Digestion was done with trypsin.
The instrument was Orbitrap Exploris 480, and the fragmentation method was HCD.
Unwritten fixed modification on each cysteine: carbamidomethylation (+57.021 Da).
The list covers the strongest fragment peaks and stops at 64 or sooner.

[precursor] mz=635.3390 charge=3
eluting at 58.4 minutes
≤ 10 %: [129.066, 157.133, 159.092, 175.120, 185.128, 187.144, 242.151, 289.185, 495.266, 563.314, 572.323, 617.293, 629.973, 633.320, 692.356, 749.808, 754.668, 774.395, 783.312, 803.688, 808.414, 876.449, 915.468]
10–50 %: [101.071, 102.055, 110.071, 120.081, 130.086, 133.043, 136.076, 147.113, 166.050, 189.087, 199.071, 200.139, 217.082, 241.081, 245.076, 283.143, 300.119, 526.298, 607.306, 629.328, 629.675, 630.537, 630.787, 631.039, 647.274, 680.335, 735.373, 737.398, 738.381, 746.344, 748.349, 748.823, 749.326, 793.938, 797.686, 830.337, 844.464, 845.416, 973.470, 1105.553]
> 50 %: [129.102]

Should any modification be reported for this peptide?
No.

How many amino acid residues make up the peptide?
The peptide is 19 residues long.

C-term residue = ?
Lysine [K].

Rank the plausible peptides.
DTTLGKLGELKDSAADAAK - 0.99

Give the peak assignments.
m/z 147.113: y1+ +K
m/z 289.185: y3+ +AA
m/z 633.320: y7+
m/z 748.349: y8+ +D
m/z 876.449: y9+ +K
m/z 495.266: y10++ +L
m/z 737.398: y15++
m/z 793.938: y16++ +L
m/z 844.464: y17++ +T
m/z 563.314: y17+++
m/z 217.082: b2+ +DT
m/z 915.468: b9+
m/z 808.414: b16++
m/z 129.102: y1-H2O+
m/z 130.086: y1-NH3+
m/z 200.139: y2-H2O+
m/z 199.071: b2-H2O+
m/z 300.119: b3-H2O+
m/z 189.087: a2+
m/z 629.328: precursor-H2O+++
m/z 102.055: E immonium